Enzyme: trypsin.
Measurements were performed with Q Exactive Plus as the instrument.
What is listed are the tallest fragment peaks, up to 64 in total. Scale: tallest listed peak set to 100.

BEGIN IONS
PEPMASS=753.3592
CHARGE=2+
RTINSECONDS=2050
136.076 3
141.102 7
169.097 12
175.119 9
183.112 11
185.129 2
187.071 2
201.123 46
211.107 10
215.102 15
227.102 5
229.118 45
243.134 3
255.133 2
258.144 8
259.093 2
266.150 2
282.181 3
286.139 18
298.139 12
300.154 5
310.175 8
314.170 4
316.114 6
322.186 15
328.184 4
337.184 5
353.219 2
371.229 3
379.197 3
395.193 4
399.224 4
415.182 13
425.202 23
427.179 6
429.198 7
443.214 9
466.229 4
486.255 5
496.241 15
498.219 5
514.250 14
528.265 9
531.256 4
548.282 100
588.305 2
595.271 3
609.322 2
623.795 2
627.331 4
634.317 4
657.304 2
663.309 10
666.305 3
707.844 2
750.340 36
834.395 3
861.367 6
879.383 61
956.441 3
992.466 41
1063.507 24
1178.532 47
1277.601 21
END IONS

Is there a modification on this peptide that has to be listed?
None.

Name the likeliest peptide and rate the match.
EVVDALESDPEFR
Probability: 0.99

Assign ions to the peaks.
y1	175.119
int AL	185.129
int DA	187.071
a2	201.123
b2-H2O	211.107
int VD	215.102
int PE	227.102
b2	229.118
int LE	243.134
int VDA	286.139
int DAL	300.154
b3-H2O	310.175
int VVD	314.170
y2	322.186
b3	328.184
int VDAL	399.224
b4-H2O	425.202
int DALE	429.198
b4	443.214
a5	486.255
b5-H2O	496.241
b5	514.250
y4-NH3	531.256
y4	548.282
b6-H2O	609.322
b6	627.331
y5	663.309
y6	750.340
y7-H2O	861.367
y7	879.383
y8	992.466
y9	1063.507
y10	1178.532
y11	1277.601

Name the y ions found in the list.
y1, y2, y4, y5, y6, y7, y8, y9, y10 and y11.

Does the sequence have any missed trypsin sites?
Missed sites: 0.

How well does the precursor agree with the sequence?
Taking 753.3596 as the calculated m/z, the error equals -0.5 ppm.

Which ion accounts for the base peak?
The peak at m/z 548.282 belongs to y4, i.e. the last 4 residues (PEFR), charge 1+.